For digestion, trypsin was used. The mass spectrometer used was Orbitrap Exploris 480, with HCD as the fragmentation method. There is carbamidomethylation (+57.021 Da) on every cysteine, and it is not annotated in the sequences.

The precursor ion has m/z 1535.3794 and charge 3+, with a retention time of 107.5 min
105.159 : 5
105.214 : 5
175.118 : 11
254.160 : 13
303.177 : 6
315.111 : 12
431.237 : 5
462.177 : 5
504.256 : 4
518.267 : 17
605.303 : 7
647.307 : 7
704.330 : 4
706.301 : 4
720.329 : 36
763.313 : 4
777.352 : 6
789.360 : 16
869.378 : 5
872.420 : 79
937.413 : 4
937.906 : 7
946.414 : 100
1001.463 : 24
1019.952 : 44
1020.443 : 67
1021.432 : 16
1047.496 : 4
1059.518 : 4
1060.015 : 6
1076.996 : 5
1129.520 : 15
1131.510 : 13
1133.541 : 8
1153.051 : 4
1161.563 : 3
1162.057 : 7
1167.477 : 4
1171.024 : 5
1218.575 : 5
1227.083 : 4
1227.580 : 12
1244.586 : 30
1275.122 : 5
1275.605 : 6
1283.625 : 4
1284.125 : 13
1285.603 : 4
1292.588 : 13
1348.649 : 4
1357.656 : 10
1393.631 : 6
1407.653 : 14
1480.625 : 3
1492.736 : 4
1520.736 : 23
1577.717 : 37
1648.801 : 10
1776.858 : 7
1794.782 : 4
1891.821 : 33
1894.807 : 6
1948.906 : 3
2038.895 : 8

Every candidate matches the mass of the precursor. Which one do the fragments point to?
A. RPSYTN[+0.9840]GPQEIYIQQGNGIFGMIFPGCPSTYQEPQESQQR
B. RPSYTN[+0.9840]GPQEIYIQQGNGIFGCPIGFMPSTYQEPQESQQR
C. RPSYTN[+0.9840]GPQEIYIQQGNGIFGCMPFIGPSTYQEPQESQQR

A; RPSYTN[+0.9840]GPQEIYIQQGNGIFGMIFPGCPSTYQEPQESQQR. How many b and y ions match? 34 for A, 26 for B and 26 for C.

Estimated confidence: 0.99
Labelled peaks:
946.414: y16^2
872.420: y7
1019.952: y17^2
1577.717: y13
720.329: b6
1891.821: y16
1244.586: b11
1001.463: y8
1520.736: b13
518.267: y4
789.360: y13^2
1129.520: y9
1407.653: b12
1131.510: b10
1292.588: y10
254.160: b2
315.111: internal-PGC
175.118: y1
1648.801: b14
2038.895: y17
1162.057: b21^2 isotope
605.303: b5
937.906: y16-NH3^2
647.307: y5
1776.858: b15
1393.631: y11
303.177: y2
1060.015: b19^2 isotope
777.352: b7
431.237: y3
1218.575: b22-NH3^2
462.177: internal-FPGC
869.378: y14^2
1275.122: b23-NH3^2
937.413: y16-H2O^2
706.301: internal-PSTYQE
1283.625: b23^2
1348.649: b24-NH3^2
1153.051: b21-NH3^2
1059.518: b19^2
1794.782: y15
1492.736: a13
704.330: b12^2
504.256: b4
1227.083: b22^2
1161.563: b21^2